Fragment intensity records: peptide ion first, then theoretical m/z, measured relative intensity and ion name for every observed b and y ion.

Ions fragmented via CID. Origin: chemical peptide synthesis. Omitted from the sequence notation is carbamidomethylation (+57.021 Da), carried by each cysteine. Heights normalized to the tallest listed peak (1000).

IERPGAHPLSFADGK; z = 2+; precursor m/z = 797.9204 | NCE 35
319.161 [53] y3
381.206 [40] b7++
390.198 [40] y4
399.235 [120] b3
429.733 [53] b8++
486.275 [40] b9++
496.288 [27] b4
537.267 [107] y5
550.280 [27] y11++
553.309 [40] b5
598.807 [67] y12++
603.325 [40] b11++
624.299 [427] y6
638.844 [147] b12++
676.857 [253] y13++
696.357 [1000] b13++
724.868 [280] b14++
737.383 [13] y7
741.378 [67] y14++
761.405 [787] b7
834.436 [493] y8
858.458 [53] b8
971.495 [307] y9
1042.532 [80] y10
1058.574 [53] b10
1099.553 [13] y11
1196.606 [253] y12
1205.643 [147] b11
1276.680 [187] b12
1391.707 [333] b13
1448.728 [27] b14

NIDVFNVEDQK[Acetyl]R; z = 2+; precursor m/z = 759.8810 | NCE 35
228.134 [70] b2
343.161 [230] b3
345.224 [130] y2
442.230 [260] b4
473.283 [180] y3
539.270 [30] y8++
588.310 [470] y4
589.298 [290] b5
646.318 [120] y10++
672.825 [10] b11++
702.859 [50] y11++
703.341 [130] b6
717.353 [980] y5
802.409 [470] b7
816.421 [320] y6
930.464 [680] y7
931.452 [320] b8
1046.479 [130] b9
1077.532 [1000] y8
1174.537 [120] b10
1176.601 [200] y9
1291.628 [520] y10
1344.643 [240] b11

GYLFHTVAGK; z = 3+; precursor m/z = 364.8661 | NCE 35
221.092 [470] b2
275.171 [50] y3
306.677 [70] y6++
334.176 [130] b3
380.211 [1000] y7++
409.713 [30] b7++
436.753 [850] y8++
475.287 [30] y5
518.285 [20] y9++
612.346 [40] y6

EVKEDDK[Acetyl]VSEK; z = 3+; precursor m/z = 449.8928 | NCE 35
147.113 [50] y1
231.632 [220] y4++
276.155 [60] y2
316.684 [220] y5++
357.213 [60] b3
358.659 [10] b6++
363.187 [1000] y3
374.198 [200] y6++
431.711 [370] y7++
443.711 [250] b7++
462.256 [940] y4
493.245 [10] b8++
496.233 [10] y8++
536.761 [90] b9++
560.280 [110] y9++
601.283 [50] b5
632.361 [80] y5
716.310 [100] b6

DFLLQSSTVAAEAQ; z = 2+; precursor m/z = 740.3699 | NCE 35
218.114 [110] y2
263.103 [60] b2
347.156 [240] y3
376.187 [180] b3
418.193 [210] y4
489.271 [1000] b4
588.299 [170] y6
617.329 [220] b5
689.346 [150] y7
704.361 [130] b6
776.378 [120] y8
791.393 [110] b7
863.411 [420] y9
892.441 [90] b8
991.469 [970] y10
1062.547 [280] b10
1104.553 [130] y11
1133.584 [730] b11
1217.637 [10] y12
1262.626 [520] b12
1333.663 [250] b13

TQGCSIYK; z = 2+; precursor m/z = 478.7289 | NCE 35
147.113 [10] y1
230.114 [260] b2
287.135 [20] b3
310.176 [50] y2
423.260 [10] y3
428.205 [70] y7++
447.166 [60] b4
510.292 [30] y4
647.282 [10] b6
670.323 [40] y5
727.344 [1000] y6
810.345 [30] b7

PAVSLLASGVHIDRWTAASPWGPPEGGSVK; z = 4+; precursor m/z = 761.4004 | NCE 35
268.166 [40] b3
337.179 [50] y7++
355.198 [40] b4
385.706 [370] y8++
390.235 [20] y4
414.217 [110] y9++
447.256 [70] y5
468.282 [50] b5
507.256 [50] y10++
516.795 [50] b11++
534.963 [40] b15+++
555.783 [700] y11++
568.646 [40] b16+++
573.338 [20] b12++
576.299 [60] y6
581.366 [80] b6
592.325 [40] b17+++
594.969 [30] y17+++
599.299 [140] y12++
616.004 [190] b18+++
630.851 [80] b13++
633.311 [60] y18+++
634.817 [60] y13++
645.015 [580] b19+++
652.403 [80] b7
670.336 [30] y14++
673.352 [340] y7
677.365 [140] b20+++
708.902 [100] b14++
716.692 [100] y20+++
720.859 [100] y15++
739.435 [360] b8
749.715 [110] y21+++
768.722 [20] y22+++
770.404 [610] y8
790.750 [120] b23+++
796.456 [30] b9
797.733 [80] y23+++
801.941 [20] b15++
813.899 [50] y16++
821.412 [130] y24+++
823.101 [50] b24+++
827.426 [600] y9
852.465 [100] b16++
859.107 [170] y25+++
866.115 [90] b25+++
885.122 [70] b26+++
887.984 [70] b17++
891.950 [80] y17++
895.525 [90] b10
896.801 [130] y26+++
904.129 [150] b27+++
923.502 [480] b18++
925.812 [530] y27+++
933.140 [80] b28+++
949.463 [120] y18++
958.835 [880] y28+++
966.163 [30] b29+++
967.018 [1000] b19++
982.514 [200] y29+++
1006.005 [60] y19++
1013.505 [160] y10
1015.545 [70] b20++
1032.584 [40] b11
1074.535 [90] y20++
1108.584 [330] b21++
1110.558 [260] y11
1124.069 [20] y21++
1137.095 [470] b22++
1145.668 [30] b12
1152.580 [30] y22++
1185.621 [10] b23++
1196.096 [40] y23++
1197.590 [60] y12
1231.614 [20] y24++
1268.627 [20] y13
1288.156 [20] y25++
1339.664 [20] y14

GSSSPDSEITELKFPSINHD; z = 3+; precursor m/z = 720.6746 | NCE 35
232.093 [20] b3
271.104 [10] y2
319.125 [60] b4
385.147 [10] y3
415.196 [40] y7++
416.178 [20] b5
479.243 [30] y8++
531.205 [20] b6
535.785 [90] y9++
585.263 [20] y5
600.306 [30] y10++
618.237 [10] b7
650.830 [80] y11++
666.320 [480] b13++
682.315 [130] y6
707.372 [100] y12++
739.854 [50] b14++
747.279 [20] b8
771.894 [50] y13++
815.410 [60] y14++
829.384 [80] y7
872.923 [120] y15++
921.449 [1000] y16++
957.479 [40] y8
964.965 [490] y17++
1008.481 [300] y18++
1090.453 [20] b11
1331.633 [10] b13

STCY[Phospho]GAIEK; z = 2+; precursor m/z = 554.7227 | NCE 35
189.087 [50] b2
276.155 [90] y2
389.239 [70] y3
460.277 [1000] y4
511.207 [130] y8++
517.298 [180] y5
592.147 [50] b4
720.206 [20] b6
760.328 [240] y6
833.290 [50] b7
920.358 [420] y7
962.333 [60] b8

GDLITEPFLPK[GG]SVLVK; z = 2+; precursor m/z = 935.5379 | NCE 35
286.140 [30] b3
359.265 [20] y3
399.224 [40] b4
458.334 [20] y4
499.324 [20] y8++
500.271 [40] b5
545.366 [40] y5
572.858 [30] y9++
621.384 [130] y10++
629.314 [110] b6
685.906 [30] y11++
726.367 [30] b7
736.430 [100] y12++
756.409 [50] b13++
787.504 [20] y6
792.972 [70] y13++
812.951 [50] b14++
849.514 [120] y14++
862.485 [50] b15++
873.435 [60] b8
884.556 [410] y7
907.027 [110] y15++
986.519 [130] b9
997.640 [100] y8
1083.572 [20] b10
1144.709 [50] y9
1241.762 [1000] y10
1325.710 [30] b11
1370.804 [120] y11
1471.852 [120] y12
1511.810 [20] b13
1624.895 [10] b14
1723.963 [30] b15

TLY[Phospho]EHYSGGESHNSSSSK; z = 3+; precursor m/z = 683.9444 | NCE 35
215.139 [50] b2
234.145 [20] y2
321.177 [20] y3
373.675 [70] y7++
408.209 [60] y4
417.191 [140] y8++
444.170 [10] b6++
458.169 [80] b3
481.712 [20] y9++
487.686 [20] b7++
495.241 [70] y5
510.223 [60] y10++
538.734 [70] y11++
544.708 [10] b9++
582.250 [260] y12++
587.211 [60] b4
609.284 [210] y6
652.745 [50] b11++
663.781 [230] y13++
721.275 [50] b12++
724.270 [120] b5
732.311 [170] y14++
746.343 [70] y7
778.296 [100] b13++
796.832 [210] y15++
821.812 [20] b14++
833.375 [110] y8
865.328 [10] b15++
887.333 [100] b6
918.347 [1000] y16++
952.360 [60] b17++
962.417 [20] y9
974.366 [70] b7
974.889 [50] y17++
1019.439 [30] y10
1076.460 [50] y11
1088.408 [10] b9
1163.492 [80] y12
1217.451 [70] b10
1326.556 [20] y13